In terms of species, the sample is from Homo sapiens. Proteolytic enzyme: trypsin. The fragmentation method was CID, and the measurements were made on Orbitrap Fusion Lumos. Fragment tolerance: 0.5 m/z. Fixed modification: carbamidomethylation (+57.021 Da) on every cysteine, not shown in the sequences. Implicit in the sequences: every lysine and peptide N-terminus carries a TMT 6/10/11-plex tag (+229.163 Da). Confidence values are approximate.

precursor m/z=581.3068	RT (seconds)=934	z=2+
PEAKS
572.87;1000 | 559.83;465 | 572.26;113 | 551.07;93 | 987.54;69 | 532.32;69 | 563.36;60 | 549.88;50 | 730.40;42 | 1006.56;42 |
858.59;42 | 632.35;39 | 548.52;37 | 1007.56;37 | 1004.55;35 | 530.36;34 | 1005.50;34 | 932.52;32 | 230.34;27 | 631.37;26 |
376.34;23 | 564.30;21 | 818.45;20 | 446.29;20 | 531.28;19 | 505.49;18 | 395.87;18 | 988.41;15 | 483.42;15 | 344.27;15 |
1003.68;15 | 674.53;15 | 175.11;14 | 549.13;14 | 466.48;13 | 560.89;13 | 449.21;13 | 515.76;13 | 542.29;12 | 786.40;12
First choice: NGETVQER - firm, 99%
Mods: only the fixed ones | Elemental formula: C44[13C]4H81N14[15N]O18 | Calculated mass: 1160.5989 Da | Error: +0.2 ppm | Species: Homo sapiens | Neutral mass: 1160.599 Da
Identified fragments: 175.11: y_1 | 632.35: y_5 | 818.45: y_7 | 344.27: b_1 | 530.36: b_3 | 631.37: b_4 | 730.40: b_5 | 858.59: b_6 | 987.54: b_7 | 572.26: prec-H2O²⁺ | 988.41: b_7 iso1